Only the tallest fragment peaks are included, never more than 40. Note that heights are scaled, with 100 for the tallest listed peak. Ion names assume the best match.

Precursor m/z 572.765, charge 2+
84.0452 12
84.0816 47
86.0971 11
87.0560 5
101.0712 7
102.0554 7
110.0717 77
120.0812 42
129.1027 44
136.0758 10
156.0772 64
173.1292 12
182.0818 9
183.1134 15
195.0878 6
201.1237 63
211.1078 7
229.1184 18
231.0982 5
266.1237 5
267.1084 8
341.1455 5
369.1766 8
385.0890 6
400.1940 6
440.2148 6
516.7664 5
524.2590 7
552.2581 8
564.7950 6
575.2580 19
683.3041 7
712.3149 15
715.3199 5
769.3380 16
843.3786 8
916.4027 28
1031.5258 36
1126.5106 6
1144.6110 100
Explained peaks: immonium H 110.0717, y1 156.0772, a2 201.1237, immonium F 120.0812, y7 916.4027, y4 575.2580, b2 229.1184, y6 769.3380, y5 712.3149, immonium E-H2O 84.0452, immonium Y 136.0758, b5-H2O 552.2581, b7-H2O 843.3786, y2-NH3 267.1084, a1 102.0554, immonium Q 101.0712, b2-H2O 211.1078, GH internal 195.0878, y2-H2O 266.1237, b6-H2O 715.3199
Putative peptide: EVFGHYQQH 99%
Mods: none | Monoisotopic mass: 1143.5098 Da | Bonds covered: 5 of 8

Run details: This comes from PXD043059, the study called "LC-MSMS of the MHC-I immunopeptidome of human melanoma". Taxon: Homo sapiens. No digest: the peptides were measured without adding a protease. Measurements were performed with orbitrap as the instrument.